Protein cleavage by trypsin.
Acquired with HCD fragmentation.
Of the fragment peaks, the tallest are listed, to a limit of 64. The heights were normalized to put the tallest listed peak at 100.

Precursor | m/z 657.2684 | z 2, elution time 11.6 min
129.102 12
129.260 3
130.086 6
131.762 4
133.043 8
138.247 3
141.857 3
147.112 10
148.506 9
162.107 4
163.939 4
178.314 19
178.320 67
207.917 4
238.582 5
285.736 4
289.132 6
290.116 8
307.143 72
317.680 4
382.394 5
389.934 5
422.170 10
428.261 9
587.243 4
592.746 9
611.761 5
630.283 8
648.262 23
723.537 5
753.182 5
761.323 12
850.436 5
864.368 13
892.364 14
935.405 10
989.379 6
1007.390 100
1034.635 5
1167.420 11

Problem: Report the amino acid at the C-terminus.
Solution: K (lysine).

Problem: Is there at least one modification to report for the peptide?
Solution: Yes, it is modified: carbamidomethylation on C10.

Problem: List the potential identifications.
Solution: {"ERTGEGMMDC[Carbamidomethyl]K": 0.99}

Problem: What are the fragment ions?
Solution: 147.11 y1; 307.14 y2; 422.17 y3; 592.75 y10++; 630.28 b6; 761.32 b7; 892.36 b8; 1007.39 b9; 1167.42 b10; 129.10 y1-H2O; 130.09 y1-NH3; 289.13 y2-H2O; 290.12 y2-NH3; 989.38 b9-H2O; 864.37 a8; 648.26 precursor-H2O++; 133.04 immonium C(cam)